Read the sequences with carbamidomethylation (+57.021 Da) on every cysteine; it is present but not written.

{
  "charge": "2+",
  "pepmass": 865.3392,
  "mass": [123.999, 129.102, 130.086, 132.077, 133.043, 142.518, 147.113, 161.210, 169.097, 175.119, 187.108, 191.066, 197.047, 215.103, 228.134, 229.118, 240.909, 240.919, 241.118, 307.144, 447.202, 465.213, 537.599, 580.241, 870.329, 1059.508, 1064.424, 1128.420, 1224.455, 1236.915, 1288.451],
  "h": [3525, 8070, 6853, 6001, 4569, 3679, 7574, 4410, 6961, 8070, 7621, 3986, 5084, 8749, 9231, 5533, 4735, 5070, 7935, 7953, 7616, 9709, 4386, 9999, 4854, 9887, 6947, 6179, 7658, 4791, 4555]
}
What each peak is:
mz,ion
147.11,y1
307.14,y2
465.21,y4
580.24,y5
870.33,y7
1128.42,y9
1288.45,y10
215.10,b2
129.10,y1-H2O
130.09,y1-NH3
447.20,y4-H2O
1064.42,y9-CH4SO
1224.46,y10-CH4SO
187.11,a2
228.13,internal-IN
229.12,internal-DI
133.04,C(cam) immonium
Possible sequences:
- VDINCE(+14.02)DM(+15.99)E(+14.02)DGTCK (0.70)
- VDINCED(+14.02)M(+15.99)E(+14.02)DGTCK (0.15)
The peaks do not settle the modification site.

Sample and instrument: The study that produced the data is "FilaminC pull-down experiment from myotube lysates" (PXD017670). The study covers Homo sapiens and Mus musculus. Proteolysis: trypsin. Run on Q Exactive. Fragments with a clear isotope pattern were recalculated as singly charged ions.